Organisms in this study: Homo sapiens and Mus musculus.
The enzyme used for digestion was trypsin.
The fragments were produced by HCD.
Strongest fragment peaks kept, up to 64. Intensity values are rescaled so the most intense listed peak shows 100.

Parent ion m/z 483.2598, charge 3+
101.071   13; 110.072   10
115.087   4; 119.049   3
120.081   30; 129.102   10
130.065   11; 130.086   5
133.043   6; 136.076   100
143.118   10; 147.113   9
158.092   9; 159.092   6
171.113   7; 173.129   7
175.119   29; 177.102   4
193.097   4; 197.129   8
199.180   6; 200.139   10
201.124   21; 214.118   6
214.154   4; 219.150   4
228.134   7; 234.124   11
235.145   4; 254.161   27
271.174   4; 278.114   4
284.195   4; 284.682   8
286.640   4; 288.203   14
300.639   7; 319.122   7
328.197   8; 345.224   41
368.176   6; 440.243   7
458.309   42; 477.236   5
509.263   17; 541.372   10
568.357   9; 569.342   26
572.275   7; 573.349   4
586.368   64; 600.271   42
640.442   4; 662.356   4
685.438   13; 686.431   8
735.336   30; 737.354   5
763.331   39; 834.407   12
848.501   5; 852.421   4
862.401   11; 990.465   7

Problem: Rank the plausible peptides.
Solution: RPWC(cam)YVQIGLR
Reliability: 99%

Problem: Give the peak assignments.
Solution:
175.119,y1
288.203,y2
345.224,y3
458.309,y4
586.368,y5
685.438,y6
848.501,y7
254.161,b2
440.243,b3
600.271,b4
300.639,b4^2
763.331,b5
862.401,b6
990.465,b7
158.092,y1-17
271.174,y2-17
328.197,y3-17
569.342,y5-17
572.275,b9-17^2
735.336,a5
834.407,a6
143.118,int. IG-28
171.113,int. IG
200.139,int. VQ-28
228.134,int. VQ
284.195,int. IGL
101.071,Q immonium
133.043,C(cam) immonium
136.076,Y immonium
159.092,W immonium

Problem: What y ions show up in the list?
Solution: y1, y2, y3, y4, y5, y6 and y7.